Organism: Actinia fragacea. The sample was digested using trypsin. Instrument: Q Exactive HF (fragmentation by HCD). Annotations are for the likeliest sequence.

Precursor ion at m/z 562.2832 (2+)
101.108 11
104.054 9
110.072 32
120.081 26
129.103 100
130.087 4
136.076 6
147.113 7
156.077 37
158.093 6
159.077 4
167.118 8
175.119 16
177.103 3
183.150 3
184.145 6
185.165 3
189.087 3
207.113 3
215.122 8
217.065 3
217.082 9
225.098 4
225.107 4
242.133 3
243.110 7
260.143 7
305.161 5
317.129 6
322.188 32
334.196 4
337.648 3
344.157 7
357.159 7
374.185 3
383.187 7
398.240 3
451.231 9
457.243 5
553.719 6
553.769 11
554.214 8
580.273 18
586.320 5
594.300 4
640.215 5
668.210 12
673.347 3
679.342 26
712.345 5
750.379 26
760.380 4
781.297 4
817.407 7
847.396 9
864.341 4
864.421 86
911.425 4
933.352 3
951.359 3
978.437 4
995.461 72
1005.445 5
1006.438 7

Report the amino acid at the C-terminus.
Arginine (R)

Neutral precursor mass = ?
1122.552 Da, found by subtracting 1.00728 from the m/z and multiplying the difference by 2.

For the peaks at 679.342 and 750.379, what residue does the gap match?
Observed 71.037, residue mass 71.037, matched to alanine (A).

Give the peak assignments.
175.119 y1
322.188 y2
451.231 y3
580.273 y4
679.342 y5
750.379 y6
864.421 y7
995.461 y8
260.143 b2
374.185 b3
158.093 y1-NH3
305.161 y2-NH3
847.396 y7-NH3
978.437 y8-NH3
242.133 b2-H2O
357.159 b3-NH3
101.108 a1
553.769 precursor-NH3++
317.129 internal MNA
104.054 imm M
120.081 imm F

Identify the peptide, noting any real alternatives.
* KMNAVEEFR - 0.99

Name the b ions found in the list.
b2 and b3.

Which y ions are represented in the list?
y1, y2, y3, y4, y5, y6, y7 and y8.

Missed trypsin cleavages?
No cut occurred after K1, so the count is 1.